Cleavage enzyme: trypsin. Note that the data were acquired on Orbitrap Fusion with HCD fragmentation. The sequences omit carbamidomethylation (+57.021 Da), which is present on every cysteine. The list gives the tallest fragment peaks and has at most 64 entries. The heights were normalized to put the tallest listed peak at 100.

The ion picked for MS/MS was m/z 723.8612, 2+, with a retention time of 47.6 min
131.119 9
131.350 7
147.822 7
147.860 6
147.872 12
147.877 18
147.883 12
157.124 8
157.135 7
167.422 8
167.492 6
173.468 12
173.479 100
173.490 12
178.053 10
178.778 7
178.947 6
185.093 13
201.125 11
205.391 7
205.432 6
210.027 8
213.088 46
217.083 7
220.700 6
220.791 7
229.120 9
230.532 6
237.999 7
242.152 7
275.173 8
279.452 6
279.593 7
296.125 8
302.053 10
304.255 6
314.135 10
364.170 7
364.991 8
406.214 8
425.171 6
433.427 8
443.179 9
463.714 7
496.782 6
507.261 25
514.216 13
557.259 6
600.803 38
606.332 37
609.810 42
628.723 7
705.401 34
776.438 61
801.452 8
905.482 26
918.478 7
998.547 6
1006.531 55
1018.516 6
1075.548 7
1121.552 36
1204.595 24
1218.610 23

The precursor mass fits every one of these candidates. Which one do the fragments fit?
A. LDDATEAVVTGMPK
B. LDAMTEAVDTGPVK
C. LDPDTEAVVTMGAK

Candidate C: LDPDTEAVVTMGAK.

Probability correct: 99%
Ion assignments:
  776.438 y8
  1006.531 y10
  213.088 internal DP
  609.810 y12 2+
  600.803 y12-H2O 2+
  606.332 y6
  1121.552 y11
  705.401 y7
  905.482 y9
  507.261 y5
  1218.610 y12
  185.093 internal DP-CO
  514.216 internal PDTEA
  201.125 a2
  314.135 internal PDT
  443.179 internal PDTE
  229.120 b2
  275.173 y3
  406.214 y4
  296.125 internal PDT-H2O
  217.083 internal DT